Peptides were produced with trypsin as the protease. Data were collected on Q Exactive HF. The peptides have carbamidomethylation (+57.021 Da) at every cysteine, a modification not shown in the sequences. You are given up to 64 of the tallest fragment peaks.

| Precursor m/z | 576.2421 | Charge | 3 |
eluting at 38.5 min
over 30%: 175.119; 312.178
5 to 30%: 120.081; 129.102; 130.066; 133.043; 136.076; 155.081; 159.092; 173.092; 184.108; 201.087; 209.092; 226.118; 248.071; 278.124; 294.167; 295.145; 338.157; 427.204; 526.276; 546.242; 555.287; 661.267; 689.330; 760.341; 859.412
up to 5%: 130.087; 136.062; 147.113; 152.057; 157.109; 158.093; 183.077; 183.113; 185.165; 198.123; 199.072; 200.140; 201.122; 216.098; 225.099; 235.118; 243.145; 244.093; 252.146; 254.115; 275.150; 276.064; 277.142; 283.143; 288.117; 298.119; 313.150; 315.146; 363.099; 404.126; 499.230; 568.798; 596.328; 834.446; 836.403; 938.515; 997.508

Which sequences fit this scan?
EAAESCDQFYVN[Deamidated]HR - very strong, 99%

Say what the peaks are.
[(175.119, "y(1)"), (312.178, "y(2)"), (427.204, "y(3)"), (526.276, "y(4)"), (689.330, "y(5)"), (836.403, "y(6)"), (201.087, "b(2)"), (157.109, "y(1)-H2O"), (158.093, "y(1)-NH3"), (294.167, "y(2)-H2O"), (183.077, "b(2)-H2O"), (254.115, "b(3)-H2O"), (173.092, "a(2)"), (216.098, "int DQ-CO"), (244.093, "int DQ"), (248.071, "int SC"), (276.064, "int CD"), (288.117, "int AES"), (363.099, "int SCD"), (404.126, "int CDQ"), (120.081, "Imm-F"), (133.043, "Imm-C(cam)"), (136.076, "Imm-Y")]

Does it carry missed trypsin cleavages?
Zero.

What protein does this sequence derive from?
Small ribosomal subunit protein uS2 (rpsB, B4F2D3, Proteus mirabilis), residues 82 to 95.

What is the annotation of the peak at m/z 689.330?
The annotation at m/z 689.330 is y(5), which stands for the last 5 residues (YVNHR), charge 1+.